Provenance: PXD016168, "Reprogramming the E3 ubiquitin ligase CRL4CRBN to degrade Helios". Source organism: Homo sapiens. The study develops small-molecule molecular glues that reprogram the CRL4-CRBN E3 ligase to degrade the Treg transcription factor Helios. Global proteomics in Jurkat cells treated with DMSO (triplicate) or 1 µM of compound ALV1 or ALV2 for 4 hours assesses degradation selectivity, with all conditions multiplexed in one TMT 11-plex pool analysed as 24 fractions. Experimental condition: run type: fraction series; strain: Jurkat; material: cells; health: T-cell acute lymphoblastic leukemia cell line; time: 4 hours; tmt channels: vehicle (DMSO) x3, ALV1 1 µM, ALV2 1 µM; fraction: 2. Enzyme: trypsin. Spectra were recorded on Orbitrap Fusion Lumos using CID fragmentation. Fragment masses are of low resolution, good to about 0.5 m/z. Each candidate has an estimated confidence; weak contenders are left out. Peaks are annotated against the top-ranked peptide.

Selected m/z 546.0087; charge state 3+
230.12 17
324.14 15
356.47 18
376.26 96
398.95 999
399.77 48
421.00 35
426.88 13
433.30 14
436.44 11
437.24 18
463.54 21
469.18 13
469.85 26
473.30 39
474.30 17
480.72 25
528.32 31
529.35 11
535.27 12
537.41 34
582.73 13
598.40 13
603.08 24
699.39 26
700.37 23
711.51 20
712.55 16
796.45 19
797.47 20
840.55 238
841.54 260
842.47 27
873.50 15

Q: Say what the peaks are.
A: 376.26 is y1, 473.30 is y2, 699.39 is y4, 796.45 is y5, 398.95 is y5++, 463.54 is y6++, 711.51 is b5, 840.55 is b6, 421.00 is b6++, 474.30 is y2 isotope

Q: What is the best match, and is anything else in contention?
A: [+229.1629]-ILAALEPPEPK[+229.1629]
Chance of being right: 99%

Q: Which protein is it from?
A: Cell division control protein 42 homolog (CDC42, P60953), residues 173 to 183.

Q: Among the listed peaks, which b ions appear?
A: b5 and b6.